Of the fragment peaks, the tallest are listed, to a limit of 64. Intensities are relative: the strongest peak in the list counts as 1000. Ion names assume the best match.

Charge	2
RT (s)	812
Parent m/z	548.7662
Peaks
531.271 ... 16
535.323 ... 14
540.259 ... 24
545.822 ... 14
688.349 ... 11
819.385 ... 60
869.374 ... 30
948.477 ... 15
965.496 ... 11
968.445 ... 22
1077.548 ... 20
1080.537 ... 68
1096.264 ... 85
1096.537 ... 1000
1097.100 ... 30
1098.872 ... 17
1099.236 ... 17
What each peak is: 540.259 prec-NH3^2+, 688.349 b6, 819.385 b7, 869.374 y7, 968.445 y8, 1096.537 prec
Top hit: KVMNSQMKM
Certainty: 90%
Monoisotopic mass: 1095.5239 Da; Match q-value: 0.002; Protein match: Charged multivesicular body protein 2b (CHMP2B, Q9UQN3); Position in protein: 90-98; Protein's organism: Homo sapiens; Order not fixed by the main ion series: M3-Q6, K8-M9

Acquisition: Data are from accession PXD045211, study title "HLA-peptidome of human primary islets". Taxonomy: Homo sapiens. Conditions of this sample: material: pancreatic islets; clinical group: non-diabetic donor; treatment: none (untreated); extract: HLA class I-bound peptides (W6/32 immunoprecipitation). There was no protease digestion in this experiment. Mass spectrometer: timsTOF SCP.